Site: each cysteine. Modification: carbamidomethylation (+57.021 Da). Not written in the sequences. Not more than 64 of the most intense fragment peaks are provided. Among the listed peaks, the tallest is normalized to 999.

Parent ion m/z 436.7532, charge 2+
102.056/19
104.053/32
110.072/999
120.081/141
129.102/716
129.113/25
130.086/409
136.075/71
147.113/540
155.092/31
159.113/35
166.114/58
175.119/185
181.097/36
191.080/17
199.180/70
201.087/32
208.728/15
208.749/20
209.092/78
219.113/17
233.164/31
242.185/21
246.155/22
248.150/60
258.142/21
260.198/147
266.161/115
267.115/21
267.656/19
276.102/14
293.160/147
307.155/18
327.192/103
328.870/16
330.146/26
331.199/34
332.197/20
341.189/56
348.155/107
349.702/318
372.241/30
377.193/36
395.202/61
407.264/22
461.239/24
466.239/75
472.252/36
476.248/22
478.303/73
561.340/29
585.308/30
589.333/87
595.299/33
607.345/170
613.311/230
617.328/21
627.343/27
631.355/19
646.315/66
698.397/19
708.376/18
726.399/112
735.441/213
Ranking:
1. HKEAFLK (confidence 99%)
PTMs: none; Calculated monoisotopic mass: 871.4916 Da; Precursor mass error: +0.3 ppm; Explained intensity: 73%; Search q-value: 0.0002; Taxon: Homo sapiens; Measured neutral mass: 871.492 Da; Order not fixed by the main ion series: none
Peak identities:
110.07 imm(H)
129.10 y1-H2O
147.11 y1
130.09 y1-NH3
613.31 b5
735.44 y6
607.35 y5
260.20 y2
120.08 imm(F)
266.16 b2
726.40 b6
348.16 EAF internal
589.33 y5-H2O
466.24 b4
478.30 y4
395.20 b3
248.15 b2-H2O
377.19 b3-H2O
595.30 b5-H2O
201.09 EA internal
330.15 EAF-H2O internal
461.24 EAFL internal
476.25 KEAF internal
407.26 y3
242.19 y2-H2O
332.20 AFL internal
698.40 a6
102.06 imm(E)
307.16 b5^2
708.38 b6-H2O
219.11 AF internal

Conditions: organism=Homo sapiens. Sample details: run type: fraction series; material: kidney cortex biopsy, pooled; fraction: gel slice 13. The protease used was trypsin. The mass spectrometer was Q Exactive HF.